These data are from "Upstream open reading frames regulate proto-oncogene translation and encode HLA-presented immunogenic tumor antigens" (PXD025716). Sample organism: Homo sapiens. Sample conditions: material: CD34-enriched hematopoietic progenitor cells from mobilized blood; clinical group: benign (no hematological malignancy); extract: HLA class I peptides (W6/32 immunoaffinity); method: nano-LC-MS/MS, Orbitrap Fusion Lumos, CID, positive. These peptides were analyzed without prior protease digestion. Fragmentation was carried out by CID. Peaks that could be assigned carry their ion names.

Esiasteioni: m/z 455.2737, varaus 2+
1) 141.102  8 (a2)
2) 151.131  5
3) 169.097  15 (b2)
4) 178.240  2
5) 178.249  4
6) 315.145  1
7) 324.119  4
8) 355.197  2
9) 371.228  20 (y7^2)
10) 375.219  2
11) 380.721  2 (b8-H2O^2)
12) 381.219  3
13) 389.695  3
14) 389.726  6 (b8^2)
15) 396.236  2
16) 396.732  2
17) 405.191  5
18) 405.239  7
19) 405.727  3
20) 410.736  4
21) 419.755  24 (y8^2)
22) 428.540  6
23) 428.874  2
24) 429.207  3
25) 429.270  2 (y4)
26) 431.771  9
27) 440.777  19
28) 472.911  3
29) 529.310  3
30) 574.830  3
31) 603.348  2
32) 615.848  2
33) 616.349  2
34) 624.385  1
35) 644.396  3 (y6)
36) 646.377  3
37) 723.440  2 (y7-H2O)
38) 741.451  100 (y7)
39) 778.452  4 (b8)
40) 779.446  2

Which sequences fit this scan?
APPSKPTVL
How sure: secure, 99%

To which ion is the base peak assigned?
The signal at m/z 741.451 corresponds to y7, namely the last 7 residues (PSKPTVL), charge 1+.

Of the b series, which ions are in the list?
b2 and b8.

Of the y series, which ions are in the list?
y4, y6, y7 and y8.

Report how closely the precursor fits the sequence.
Calculated m/z 455.2738 implies an error of -0.3 ppm.